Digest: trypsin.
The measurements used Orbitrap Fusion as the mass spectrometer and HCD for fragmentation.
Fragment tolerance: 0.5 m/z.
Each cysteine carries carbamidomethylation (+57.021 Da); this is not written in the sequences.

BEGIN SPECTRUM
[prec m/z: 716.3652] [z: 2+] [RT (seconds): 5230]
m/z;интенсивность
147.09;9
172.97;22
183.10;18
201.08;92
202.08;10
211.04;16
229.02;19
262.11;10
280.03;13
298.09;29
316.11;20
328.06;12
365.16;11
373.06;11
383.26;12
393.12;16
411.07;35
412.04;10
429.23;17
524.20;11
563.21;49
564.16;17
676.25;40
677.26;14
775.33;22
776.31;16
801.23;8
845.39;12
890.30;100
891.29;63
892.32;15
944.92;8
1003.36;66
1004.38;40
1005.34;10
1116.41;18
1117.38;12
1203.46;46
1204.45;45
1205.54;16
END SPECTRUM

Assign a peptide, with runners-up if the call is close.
{"EVSLIDVLGDEDK": 0.99}

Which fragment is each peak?
147.09 = y1, 201.08 = a2, 211.04 = b2-18, 229.02 = b2, 262.11 = y2, 298.09 = b3-18, 316.11 = b3, 373.06 = y3-18, 411.07 = b4-18, 412.04 = b4-18 isotope, 429.23 = b4, 524.20 = b5-18, 563.21 = y5, 564.16 = y5 isotope, 676.25 = y6, 677.26 = y6 isotope, 775.33 = y7, 890.30 = y8, 891.29 = y8 isotope, 1003.36 = y9, 1004.38 = y9 isotope, 1116.41 = y10, 1117.38 = y10 isotope, 1203.46 = y11